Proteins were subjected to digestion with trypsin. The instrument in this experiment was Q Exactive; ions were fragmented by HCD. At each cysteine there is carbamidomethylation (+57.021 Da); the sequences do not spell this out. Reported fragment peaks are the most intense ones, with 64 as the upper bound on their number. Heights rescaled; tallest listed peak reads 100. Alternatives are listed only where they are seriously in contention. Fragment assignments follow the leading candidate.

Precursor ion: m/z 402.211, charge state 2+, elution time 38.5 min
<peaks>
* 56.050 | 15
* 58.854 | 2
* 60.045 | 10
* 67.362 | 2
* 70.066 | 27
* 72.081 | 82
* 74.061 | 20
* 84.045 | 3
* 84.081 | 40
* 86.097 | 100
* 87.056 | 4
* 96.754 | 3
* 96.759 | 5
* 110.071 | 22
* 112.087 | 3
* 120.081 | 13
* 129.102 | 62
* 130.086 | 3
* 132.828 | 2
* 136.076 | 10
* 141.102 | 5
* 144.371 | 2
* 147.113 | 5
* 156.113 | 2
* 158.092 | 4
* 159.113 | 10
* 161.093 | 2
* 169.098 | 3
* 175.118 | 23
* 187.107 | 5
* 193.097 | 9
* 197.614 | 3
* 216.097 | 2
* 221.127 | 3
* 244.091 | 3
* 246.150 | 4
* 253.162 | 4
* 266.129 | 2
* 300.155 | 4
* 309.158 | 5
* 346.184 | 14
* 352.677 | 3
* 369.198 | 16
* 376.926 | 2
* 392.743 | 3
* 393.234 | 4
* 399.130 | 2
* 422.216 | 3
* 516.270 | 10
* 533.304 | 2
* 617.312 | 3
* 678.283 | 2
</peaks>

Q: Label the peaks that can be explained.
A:
175.118	y(1)
369.198	y(3)
516.270	y(4)
617.312	y(5)
309.158	y(5)^2
352.677	y(6)^2
187.107	b(2)
158.092	y(1)-NH3
300.155	y(5)-H2O^2
169.098	b(2)-H2O
159.113	a(2)
60.045	imm(S)
72.081	imm(V)
74.061	imm(T)
110.071	imm(H)
112.087	imm(R-NH3)
120.081	imm(F)

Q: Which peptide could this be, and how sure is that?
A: VSTFGHR [0.99]

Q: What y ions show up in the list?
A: y1, y3, y4, y5 and y6.

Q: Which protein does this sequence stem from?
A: Fibrinogen C-terminal domain-containing protein (TRIADDRAFT_59875, B3S6P1, Trichoplax adhaerens), residues 154 to 160.

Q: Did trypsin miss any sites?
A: Count: 0.

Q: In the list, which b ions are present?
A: b2.